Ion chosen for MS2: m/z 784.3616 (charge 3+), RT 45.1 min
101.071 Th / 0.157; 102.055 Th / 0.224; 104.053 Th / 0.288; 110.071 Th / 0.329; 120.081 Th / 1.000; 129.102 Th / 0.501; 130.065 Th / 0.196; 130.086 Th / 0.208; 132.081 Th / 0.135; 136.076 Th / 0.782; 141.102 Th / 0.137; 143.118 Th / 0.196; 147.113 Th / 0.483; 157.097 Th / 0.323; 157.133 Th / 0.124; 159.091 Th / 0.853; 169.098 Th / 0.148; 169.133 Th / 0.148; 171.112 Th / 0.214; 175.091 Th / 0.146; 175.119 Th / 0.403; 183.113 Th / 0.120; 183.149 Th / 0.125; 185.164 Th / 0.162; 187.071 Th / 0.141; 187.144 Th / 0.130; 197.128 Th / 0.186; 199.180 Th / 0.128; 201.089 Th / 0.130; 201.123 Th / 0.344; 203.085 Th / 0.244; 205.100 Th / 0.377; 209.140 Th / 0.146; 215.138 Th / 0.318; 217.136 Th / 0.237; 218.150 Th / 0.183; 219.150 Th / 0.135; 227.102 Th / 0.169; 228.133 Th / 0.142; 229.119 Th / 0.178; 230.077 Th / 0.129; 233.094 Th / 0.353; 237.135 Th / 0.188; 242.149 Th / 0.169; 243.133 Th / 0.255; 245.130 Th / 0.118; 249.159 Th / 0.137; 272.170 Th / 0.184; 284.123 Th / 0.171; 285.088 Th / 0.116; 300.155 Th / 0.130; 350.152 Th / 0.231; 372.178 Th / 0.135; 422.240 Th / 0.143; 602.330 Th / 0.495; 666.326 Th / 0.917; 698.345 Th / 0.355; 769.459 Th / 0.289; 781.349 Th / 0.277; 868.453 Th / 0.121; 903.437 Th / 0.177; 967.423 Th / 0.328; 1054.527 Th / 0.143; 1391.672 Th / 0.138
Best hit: TMVGAGPEINDGEIWDPM(+15.99)GFAK
Confidence: highly likely, 90%
Molecular formula: C103H155N25O34S2
Monoisotopic mass: 2350.0610 Da
Share of listed intensity explained: 47%
Bond coverage: 8 of 21
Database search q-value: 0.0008
Neutral mass: 2350.063 Da
Assignments: 147.113 is y_1, 218.150 is y_2, 183.113 is y_3^2, 422.240 is y_4, 666.326 is y_6, 781.349 is y_7, 967.423 is y_8, 233.094 is b_2, 129.102 is y_1-H2O, 130.086 is y_1-NH3, 201.123 is y_2-NH3, 602.330 is y_6-CH4SO, 903.437 is y_8-CH4SO, 205.100 is a_2, 228.133 is int(VGA), 284.123 is int(GPE), 300.155 is int(GEI), 102.055 is E immonium, 104.053 is M immonium, 120.081 is F immonium, 159.091 is W immonium

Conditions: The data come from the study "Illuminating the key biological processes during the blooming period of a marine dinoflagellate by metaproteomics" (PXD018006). Sample from Prorocentrum donghaiense. Sample conditions: material: cells (field phytoplankton); setting: coastal sea, dinoflagellate bloom area; extract: tryptic peptides, high-pH reversed-phase fraction. Protease used: trypsin. Instrument: Q Exactive HF; fragmentation: HCD.